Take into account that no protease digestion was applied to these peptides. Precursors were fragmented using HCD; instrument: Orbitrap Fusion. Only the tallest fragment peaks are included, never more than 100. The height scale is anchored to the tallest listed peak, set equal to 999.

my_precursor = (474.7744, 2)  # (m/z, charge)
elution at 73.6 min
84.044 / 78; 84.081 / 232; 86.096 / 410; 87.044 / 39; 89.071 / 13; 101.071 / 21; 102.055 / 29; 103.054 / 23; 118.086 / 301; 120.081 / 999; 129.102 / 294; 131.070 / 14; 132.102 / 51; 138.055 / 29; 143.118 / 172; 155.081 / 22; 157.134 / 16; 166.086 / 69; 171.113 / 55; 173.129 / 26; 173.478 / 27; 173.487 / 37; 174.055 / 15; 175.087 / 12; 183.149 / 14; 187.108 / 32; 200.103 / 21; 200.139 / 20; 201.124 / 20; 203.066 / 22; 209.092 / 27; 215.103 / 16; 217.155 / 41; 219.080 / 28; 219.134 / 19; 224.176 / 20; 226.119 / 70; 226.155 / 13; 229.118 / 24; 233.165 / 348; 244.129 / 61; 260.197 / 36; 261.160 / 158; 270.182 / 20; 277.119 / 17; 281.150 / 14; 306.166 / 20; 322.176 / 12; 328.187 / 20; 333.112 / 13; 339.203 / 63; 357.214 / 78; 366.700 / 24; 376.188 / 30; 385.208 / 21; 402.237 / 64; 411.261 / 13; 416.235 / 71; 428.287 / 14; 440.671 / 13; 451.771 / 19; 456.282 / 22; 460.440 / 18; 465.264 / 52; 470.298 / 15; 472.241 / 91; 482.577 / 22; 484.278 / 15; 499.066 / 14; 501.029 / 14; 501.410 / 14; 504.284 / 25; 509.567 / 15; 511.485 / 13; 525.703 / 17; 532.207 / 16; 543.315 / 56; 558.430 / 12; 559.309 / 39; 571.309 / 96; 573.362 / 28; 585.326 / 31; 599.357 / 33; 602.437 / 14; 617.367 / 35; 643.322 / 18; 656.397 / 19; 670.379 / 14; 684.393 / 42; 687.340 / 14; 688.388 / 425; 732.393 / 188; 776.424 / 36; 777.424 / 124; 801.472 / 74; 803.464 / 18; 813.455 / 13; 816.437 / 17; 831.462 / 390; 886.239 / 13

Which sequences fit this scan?
1) FLDKLDVV (99%)

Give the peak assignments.
118.086 y1 | 217.155 y2 | 573.362 y5 | 688.388 y6 | 801.472 y7 | 261.160 b2 | 376.188 b3 | 504.284 b4 | 617.367 b5 | 732.393 b6 | 366.700 b6^2+ | 831.462 b7 | 416.235 b7^2+ | 670.379 y6-18 | 244.129 b4-17^2+ | 599.357 b5-18 | 813.455 b7-18 | 233.165 a2 | 803.464 a7 | 187.108 int DV-28 | 201.124 int LD-28 | 215.103 int DV | 229.118 int LD | 328.187 int LDV | 357.214 int LDK | 456.282 int KLDV | 470.298 int LDKL | 472.241 int DKLD | 84.081 imm K-17 | 86.096 imm L/I | 120.081 imm F

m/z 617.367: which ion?
m/z 617.367 corresponds to b5, i.e. the first 5 residues (FLDKL), charge 1+.

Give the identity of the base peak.
The ion observed at m/z 120.081 is imm F. It represents the immonium ion of phenylalanine.

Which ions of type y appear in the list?
y1, y2, y5, y6 and y7.

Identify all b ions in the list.
b2, b3, b4, b5, b6 and b7.